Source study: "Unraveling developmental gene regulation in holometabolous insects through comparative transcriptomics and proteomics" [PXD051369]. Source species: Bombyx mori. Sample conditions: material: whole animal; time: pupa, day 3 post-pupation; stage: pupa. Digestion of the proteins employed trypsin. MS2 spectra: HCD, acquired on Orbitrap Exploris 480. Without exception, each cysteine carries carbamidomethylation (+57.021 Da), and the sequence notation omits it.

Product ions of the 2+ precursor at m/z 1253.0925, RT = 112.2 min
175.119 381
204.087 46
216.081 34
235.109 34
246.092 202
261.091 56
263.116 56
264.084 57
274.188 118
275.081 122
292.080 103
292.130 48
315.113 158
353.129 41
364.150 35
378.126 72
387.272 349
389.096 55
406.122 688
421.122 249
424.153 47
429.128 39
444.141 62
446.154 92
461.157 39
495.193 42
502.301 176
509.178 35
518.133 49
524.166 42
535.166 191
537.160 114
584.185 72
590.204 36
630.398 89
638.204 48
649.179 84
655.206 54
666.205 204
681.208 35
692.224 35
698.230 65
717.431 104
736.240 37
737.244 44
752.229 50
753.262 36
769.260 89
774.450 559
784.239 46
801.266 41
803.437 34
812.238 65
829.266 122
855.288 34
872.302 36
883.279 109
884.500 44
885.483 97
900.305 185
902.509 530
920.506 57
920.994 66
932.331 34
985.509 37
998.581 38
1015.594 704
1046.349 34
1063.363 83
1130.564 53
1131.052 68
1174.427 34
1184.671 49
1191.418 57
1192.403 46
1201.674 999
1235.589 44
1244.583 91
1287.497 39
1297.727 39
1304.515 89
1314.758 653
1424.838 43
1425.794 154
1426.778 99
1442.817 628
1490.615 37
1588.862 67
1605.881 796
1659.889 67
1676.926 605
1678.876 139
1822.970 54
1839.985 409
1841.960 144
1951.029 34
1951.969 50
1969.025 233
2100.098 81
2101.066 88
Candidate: MNCMEYAYQLWLQGSKDIVR (99%)
Modified residues: only the fixed ones
Chemical formula: C110H169N29O32S3
Calculated mass: 2504.1651 Da
Intensity explained: 81%
Order taken from the database: M1-N2
Peaks accounted for:
ion	m/z
y(1)+	175.119
internal-YA	235.109
b(2)+	246.092
internal-ME	261.091
internal-CM-CO	264.084
y(2)+	274.188
internal-NC	275.081
internal-CM	292.080
internal-YQ	292.130
internal-EYA	364.150
a(3)+	378.126
y(3)+	387.272
b(3)-NH3+	389.096
b(3)+	406.122
internal-CME	421.122
internal-MEY	424.153
internal-MEYA	495.193
y(4)+	502.301
internal-NCME	535.166
b(4)+	537.160
internal-CMEY	584.185
y(5)+	630.398
b(5)-NH3+	649.179
b(5)+	666.205
y(6)+	717.431
y(7)+	774.450
y(13)++	803.437
b(6)-NH3+	812.238
b(6)+	829.266
b(7)-NH3+	883.279
y(8)-H2O+	884.500
y(8)-NH3+	885.483
b(7)+	900.305
y(8)+	902.509
y(9)+	1015.594
b(8)-NH3+	1046.349
b(8)+	1063.363
y(10)+	1201.674
parent-NH3++	1244.583
b(10)-NH3+	1287.497
y(11)-NH3+	1297.727
b(10)+	1304.515
y(11)+	1314.758
y(12)-NH3+	1425.794
y(12)+	1442.817
y(13)-NH3+	1588.862
y(13)+	1605.881
y(14)-NH3+	1659.889
y(14)+	1676.926
y(15)-NH3+	1822.970
y(15)+	1839.985
y(16)-H2O+	1951.029
y(16)+	1969.025